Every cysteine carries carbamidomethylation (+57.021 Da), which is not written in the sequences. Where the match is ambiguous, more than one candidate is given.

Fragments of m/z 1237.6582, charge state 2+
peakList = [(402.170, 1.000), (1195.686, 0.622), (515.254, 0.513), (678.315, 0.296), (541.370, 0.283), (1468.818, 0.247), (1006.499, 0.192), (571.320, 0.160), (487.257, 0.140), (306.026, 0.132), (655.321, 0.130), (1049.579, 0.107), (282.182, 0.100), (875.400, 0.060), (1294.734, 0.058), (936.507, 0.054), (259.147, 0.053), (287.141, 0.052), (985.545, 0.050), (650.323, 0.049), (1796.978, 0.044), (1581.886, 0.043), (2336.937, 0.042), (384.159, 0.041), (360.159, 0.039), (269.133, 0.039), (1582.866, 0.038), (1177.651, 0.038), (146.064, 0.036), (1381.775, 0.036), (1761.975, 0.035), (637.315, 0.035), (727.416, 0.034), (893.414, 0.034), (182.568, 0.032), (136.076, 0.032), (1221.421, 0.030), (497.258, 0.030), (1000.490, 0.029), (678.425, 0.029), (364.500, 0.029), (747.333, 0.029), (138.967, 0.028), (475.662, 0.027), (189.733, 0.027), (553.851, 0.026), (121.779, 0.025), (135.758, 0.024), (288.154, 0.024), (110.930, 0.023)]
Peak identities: 541.370 [y5] | 678.425 [y6 +H] | 985.545 [y9 +GYS] | 1195.686 [y11 +PI] | 1294.734 [y12 +V] | 1381.775 [y13 +S] | 1468.818 [y14 +S] | 1581.886 [y15 +I] | 1796.978 [y17 +SQ] | 287.141 [b2 +[+26.0157]-M[+15.9949]L] | 402.170 [b3 +D] | 515.254 [b4 +L] | 678.315 [b5 +Y] | 893.414 [b7 +SQ] | 1006.499 [b8 +I] | 1177.651 [y11-18] | 269.133 [b2-18] | 384.159 [b3-18] | 747.333 [b6-18] | 875.400 [b7-18] | 146.064 [a1] | 259.147 [a2] | 487.257 [a4] | 650.323 [a5] | 282.182 [int(PAL)] | 288.154 [int(ISS)] | 655.321 [int(PIGYSH)] | 136.076 [imm(Y)]
First choice: [+26.0157]-M[+15.9949]LDLYSQISSVPIGYSHPALLK (90%)
Precursor error: +3.7 ppm; Matched intensity: 81%; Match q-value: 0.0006; Protein match: 4-aminobutyrate aminotransferase, mitochondrial (ABAT, P80404); Position in protein: 93-114; Taxon: Homo sapiens; Stretches of unproven order: M1-L2, S6-Q7, P12-I13, G14-S16, P18-K22

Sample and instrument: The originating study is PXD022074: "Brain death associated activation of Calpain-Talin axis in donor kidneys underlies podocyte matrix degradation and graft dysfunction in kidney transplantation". The sample was taken from Homo sapiens. Sample conditions: run type: fraction series; material: kidney cortex biopsy, pooled; fraction: gel slice 13. The protein sample was treated with trypsin for digestion. Instrument of acquisition: Q Exactive HF.